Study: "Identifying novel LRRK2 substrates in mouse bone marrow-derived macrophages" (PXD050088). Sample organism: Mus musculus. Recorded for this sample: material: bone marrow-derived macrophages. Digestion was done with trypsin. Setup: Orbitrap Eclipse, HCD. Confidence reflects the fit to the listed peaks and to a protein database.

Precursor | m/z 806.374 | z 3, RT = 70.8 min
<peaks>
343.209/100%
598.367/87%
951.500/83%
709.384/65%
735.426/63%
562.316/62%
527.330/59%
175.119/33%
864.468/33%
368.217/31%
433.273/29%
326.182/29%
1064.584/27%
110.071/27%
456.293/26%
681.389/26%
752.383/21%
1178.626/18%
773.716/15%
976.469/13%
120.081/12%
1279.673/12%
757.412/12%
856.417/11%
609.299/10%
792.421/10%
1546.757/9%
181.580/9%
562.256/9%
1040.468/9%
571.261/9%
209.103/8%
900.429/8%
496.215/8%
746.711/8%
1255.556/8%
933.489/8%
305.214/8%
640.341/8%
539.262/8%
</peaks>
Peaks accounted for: y1 175.119, y3 343.209, y4 456.293, y5 527.330, y6 598.367, y7 735.426, y7^2 368.217, y8 864.468, y9 951.500, y10 1064.584, y11 1178.626, y12 1279.673, y12^2 640.341, b1 433.273, b2 562.316, b3 709.384, b4 856.417, y3-NH3 326.182, y9-H2O 933.489, b4-CH4SO 792.421, b6-H3PO4 1040.468, b8-H3PO4 1255.556, a3 681.389, p-H3PO4^3 773.716, int. HA 209.103, imm H 110.071, imm F 120.081, cleaved tag 305.214
First choice: [+304.2071]-QEFM[+15.9949]S[+79.9663]DTNLSEHAAIPAR (prob. 99%)
Modifications: a TMTpro tag on the N-terminus, oxidation on M4 and phosphorylation on S5
Elemental formula: C93[13C]7H159N26[15N]2O37PS
Calculated monoisotopic mass: 2416.1055 Da
Share of listed intensity explained: 88%
Cleavages seen: 15 of 17
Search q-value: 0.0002
Organism: Mus musculus